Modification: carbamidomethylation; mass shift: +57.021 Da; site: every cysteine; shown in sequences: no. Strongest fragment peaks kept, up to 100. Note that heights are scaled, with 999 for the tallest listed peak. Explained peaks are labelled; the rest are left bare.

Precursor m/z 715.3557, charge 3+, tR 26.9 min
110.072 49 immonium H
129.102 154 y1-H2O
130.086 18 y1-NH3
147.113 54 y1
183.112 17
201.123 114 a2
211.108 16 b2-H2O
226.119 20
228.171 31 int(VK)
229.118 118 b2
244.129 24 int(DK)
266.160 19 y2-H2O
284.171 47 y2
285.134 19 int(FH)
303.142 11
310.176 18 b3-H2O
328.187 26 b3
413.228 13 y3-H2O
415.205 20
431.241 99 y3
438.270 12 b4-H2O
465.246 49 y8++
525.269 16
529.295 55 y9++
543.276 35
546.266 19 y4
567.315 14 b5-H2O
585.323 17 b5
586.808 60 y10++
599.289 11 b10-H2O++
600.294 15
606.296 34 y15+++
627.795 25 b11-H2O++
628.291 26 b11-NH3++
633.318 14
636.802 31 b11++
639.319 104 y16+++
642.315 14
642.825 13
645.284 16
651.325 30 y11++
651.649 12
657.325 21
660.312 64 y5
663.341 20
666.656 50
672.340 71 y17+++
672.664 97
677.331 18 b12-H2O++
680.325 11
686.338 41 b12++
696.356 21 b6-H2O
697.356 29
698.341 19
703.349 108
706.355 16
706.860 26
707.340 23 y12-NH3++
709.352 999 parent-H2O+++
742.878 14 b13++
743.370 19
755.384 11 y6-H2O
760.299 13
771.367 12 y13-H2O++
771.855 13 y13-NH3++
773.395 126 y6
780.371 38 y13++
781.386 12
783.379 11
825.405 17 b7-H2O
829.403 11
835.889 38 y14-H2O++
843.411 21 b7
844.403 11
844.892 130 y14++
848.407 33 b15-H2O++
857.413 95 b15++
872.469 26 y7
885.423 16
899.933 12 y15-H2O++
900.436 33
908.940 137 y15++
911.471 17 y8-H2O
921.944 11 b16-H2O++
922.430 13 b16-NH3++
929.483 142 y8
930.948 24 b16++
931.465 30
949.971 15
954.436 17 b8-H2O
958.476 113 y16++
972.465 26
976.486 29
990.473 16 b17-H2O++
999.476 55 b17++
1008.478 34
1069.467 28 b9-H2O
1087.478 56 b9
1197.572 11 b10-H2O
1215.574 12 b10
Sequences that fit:
- EVVKEEEEDKGVLNDFHK, almost certain
PTMs: none
Molecular formula: C93H146N24O34
Theoretical neutral mass: 2143.0433 Da
Bonds covered: 16 of 17
Stretches of unproven order: none

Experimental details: Conditions of this sample: run type: standard. Fragmentation was carried out by HCD. No biological sample was used; the peptides were synthesised.